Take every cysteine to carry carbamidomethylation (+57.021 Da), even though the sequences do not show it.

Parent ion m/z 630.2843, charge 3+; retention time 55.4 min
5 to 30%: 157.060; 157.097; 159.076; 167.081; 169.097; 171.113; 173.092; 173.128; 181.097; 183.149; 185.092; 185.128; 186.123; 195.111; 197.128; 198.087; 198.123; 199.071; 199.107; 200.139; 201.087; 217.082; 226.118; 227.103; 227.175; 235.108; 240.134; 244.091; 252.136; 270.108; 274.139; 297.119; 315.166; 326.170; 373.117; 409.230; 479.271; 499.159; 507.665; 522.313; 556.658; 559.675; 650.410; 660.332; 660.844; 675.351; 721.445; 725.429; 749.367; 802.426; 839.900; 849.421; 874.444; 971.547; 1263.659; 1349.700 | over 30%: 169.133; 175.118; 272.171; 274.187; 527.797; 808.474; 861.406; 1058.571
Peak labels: y1 175.118, y2 272.171, y3 409.230, y4 522.313, y5 650.410, y6 721.445, y7 808.474, y8 971.547, y9 1058.571, y12 1349.700, y12 2+ 675.351, b2 185.092, b2-H2O 167.081, a2 157.097
Peptide: PSS(+79.97)GMSGFSYSAKIHPR
Probability correct: 80%
Competing matches: PS(+79.97)SGMSGFSYSAKIHPR (20%)
Too few site-determining ions to place the modification firmly.

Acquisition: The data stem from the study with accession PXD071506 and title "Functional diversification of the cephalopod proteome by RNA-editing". Species listed for the study: Homo sapiens and Doryteuthis pealeii. The study examines how extensive ADAR-mediated RNA editing (protein recoding) in the squid Doryteuthis pealeii reshapes the proteome, covering protein abundance, stability, subcellular localization, post-translational modifications and enzyme activity. It uses multi-protease abundance proteomics, phosphoproteomics and solvent-shift assays, with follow-up functional work on edited variants of the E3 ligase MARCHF5. The sample was digested using trypsin. MS2 spectra: HCD, acquired on Orbitrap Exploris 480.